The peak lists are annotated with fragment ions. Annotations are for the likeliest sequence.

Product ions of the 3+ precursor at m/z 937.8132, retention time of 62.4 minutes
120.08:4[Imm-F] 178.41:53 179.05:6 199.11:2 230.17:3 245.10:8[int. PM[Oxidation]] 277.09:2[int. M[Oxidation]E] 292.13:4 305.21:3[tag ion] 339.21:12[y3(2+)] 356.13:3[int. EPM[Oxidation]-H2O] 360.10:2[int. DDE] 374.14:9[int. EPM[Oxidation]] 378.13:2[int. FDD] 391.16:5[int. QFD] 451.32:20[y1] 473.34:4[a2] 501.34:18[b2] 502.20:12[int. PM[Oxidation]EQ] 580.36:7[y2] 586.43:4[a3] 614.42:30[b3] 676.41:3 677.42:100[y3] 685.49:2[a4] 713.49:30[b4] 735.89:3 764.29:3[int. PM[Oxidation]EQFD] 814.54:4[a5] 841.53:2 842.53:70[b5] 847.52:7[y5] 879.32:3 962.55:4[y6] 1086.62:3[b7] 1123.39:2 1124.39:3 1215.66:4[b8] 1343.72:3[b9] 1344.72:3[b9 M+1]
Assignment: [TMTpro]-PVIVEPM[Oxidation]EQFDDEDGLPEK[TMTpro]
Assignment confidence: very likely, 95%
Molecular formula: C112[13C]14H197N23[15N]4O42S
Theoretical neutral mass: 2810.4181 Da
Intensity explained: 82%
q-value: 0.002
Source protein: Paraspeckle component 1 (PSPC1, Q8WXF1)
Precursor neutral mass: 2810.418 Da

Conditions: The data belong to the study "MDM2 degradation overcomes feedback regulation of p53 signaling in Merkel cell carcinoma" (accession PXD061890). The biological source of the sample is Homo sapiens. Proteolytic enzyme: trypsin. Acquisition: HCD on Orbitrap Fusion Lumos.